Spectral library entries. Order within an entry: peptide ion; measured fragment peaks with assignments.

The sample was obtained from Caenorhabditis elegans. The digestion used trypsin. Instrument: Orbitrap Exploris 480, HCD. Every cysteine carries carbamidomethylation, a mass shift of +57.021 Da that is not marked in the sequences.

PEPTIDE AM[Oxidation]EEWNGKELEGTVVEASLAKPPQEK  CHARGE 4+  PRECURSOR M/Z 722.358
[120.080,11] [129.102,62] [y(1)-18]
[138.054,100] [147.112,12] [y(1)]
[155.081,22] [b(2)-64] [175.117,11]
[202.052,32] [215.137,11]
[219.078,32] [b(2)] [348.119,15] [b(3)]
[598.318,93] [y(5)] [607.328,14]
[629.290,11] [635.271,13]
[648.851,21] [y(12)^2] [698.385,12] [y(13)^2]
[702.101,12] [704.043,12] [y(20)^3]
[706.360,13] [706.601,16]
[706.856,17] [726.406,27] [y(6)]
[777.424,28] [y(15)^2] [797.451,33] [y(7)]
[798.431,25] [804.085,13] [y(22)^3]
[804.752,14] [841.932,14] [y(16)^2]
[847.434,15] [884.110,11]
[890.109,25] [y(24)^3] [890.455,31]
[898.982,11] [910.535,14] [y(8)]
[914.368,11] [997.559,20] [y(9)]
[1068.592,23] [y(10)] [1197.631,19] [y(11)]
[1296.693,11] [y(12)] [2961.414,14]
Probability: 99%

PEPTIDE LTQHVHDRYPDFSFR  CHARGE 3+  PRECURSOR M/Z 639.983
[158.092,10] [y(1)-17] [175.118,64] [y(1)]
[185.127,15] [187.142,28] [a(2)]
[199.179,11] [215.138,17] [b(2)]
[249.096,12] [325.186,10] [b(3)-18]
[395.243,10] [412.262,23]
[452.260,10] [494.255,13] [b(8)^2]
[525.920,37] [y(12)^3] [544.266,27] [y(8)^2]
[556.288,37] [y(4)] [562.599,17]
[562.931,46] [568.607,13]
[568.934,11] [579.321,12] [b(5)]
[584.938,11] [601.783,15] [y(9)^2]
[602.282,55] [y(14)^3] [605.614,14]
[630.866,11] [631.359,30]
[631.849,20] [633.979,18] [parent-18^3]
[634.308,38] [parent-17^3] [670.309,100] [y(10)^2]
[719.844,71] [y(11)^2] [768.362,29] [y(6)]
[788.374,91] [y(12)^2] [843.901,22]
[852.398,46] [y(13)^2] [852.904,57] [y(13)^2 M+1]
[867.455,55] [902.921,24] [y(14)^2]
[931.424,13] [y(7)] [1104.613,19]
Probability: 99%

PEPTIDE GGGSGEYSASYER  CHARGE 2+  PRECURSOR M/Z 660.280
[127.049,8] [int. GS-18] [129.102,13]
[136.075,12] [imm(Y)] [145.060,13] [int. GS]
[147.113,9] [159.075,5] [int. SA]
[166.743,5] [171.111,8]
[172.071,11] [b(3)] [175.118,17] [y(1)]
[187.070,8] [int. GE] [214.082,8]
[241.092,8] [b(4)-18] [259.101,9] [b(4)]
[274.102,9] [int. SGE] [281.088,6]
[304.161,9] [y(2)] [331.120,6]
[409.146,12] [416.225,7]
[416.531,6] [427.152,13] [b(6)-18]
[517.267,7] [554.253,29] [y(4)]
[618.800,8] [625.292,29] [y(5)]
[628.773,7] [651.270,10] [parent-18^2]
[712.321,81] [y(6)] [719.334,12]
[804.887,6] [857.368,6] [y(7)-18]
[875.387,100] [y(7)] [1004.433,24] [y(8)]
[1005.415,10] [1043.433,9] [y(9)-18]
[1061.446,49] [y(9)] [1182.987,6]
[1183.349,7] [1359.929,7]
Probability: 99%

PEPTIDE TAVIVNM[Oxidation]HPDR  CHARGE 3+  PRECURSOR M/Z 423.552
[120.080,7] [129.101,26]
[130.086,9] [131.118,8]
[143.117,13] [145.096,100] [a(2)]
[147.112,13] [169.133,18]
[173.091,50] [b(2)] [175.118,23] [y(1)]
[183.112,53] [185.164,49]
[186.123,8] [197.127,10]
[201.122,52] [204.133,35]
[211.106,16] [213.159,25]
[229.118,8] [242.150,8]
[326.133,12] [387.197,25] [y(3)]
[390.196,59] [393.168,24] [y(6)^2]
[410.706,14] [y(7)-64^2] [442.702,23] [y(7)^2]
[467.243,7] [y(8)-64^2] [499.246,21] [y(8)^2]
[500.240,7] [503.281,17]
[524.258,17] [y(4)] [548.775,7] [y(9)^2]
[605.324,32] [618.305,51]
[619.318,17] [650.309,21]
[721.334,18] [y(6)-64] [785.331,25] [y(6)]
[820.401,13] [y(7)-64] [884.408,22] [y(7)]
Probability: 99%

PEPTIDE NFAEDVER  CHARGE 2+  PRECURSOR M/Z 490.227
[120.080,65] [imm(F)] [129.102,21]
[130.065,8] [130.085,18]
[136.075,8] [143.080,11]
[147.112,18] [157.133,79]
[173.091,8] [175.086,8]
[175.121,14] [185.127,27]
[217.096,14] [219.147,10]
[234.122,72] [a(2)] [245.090,8] [b(2)-17]
[258.142,10] [262.117,15] [b(2)]
[262.150,21] [276.154,12]
[333.155,7] [b(3)] [387.185,12]
[403.228,15] [y(3)] [405.196,11]
[410.217,8] [438.196,7]
[473.197,9] [504.264,10]
[518.251,20] [y(4)] [580.818,6]
[629.285,7] [y(5)-18] [647.295,41] [y(5)]
[667.326,25] [709.383,13]
[718.332,100] [y(6)] [732.351,8]
[778.363,11] [796.368,49]
[865.399,8] [y(7)] [875.388,19]
Probability: 99%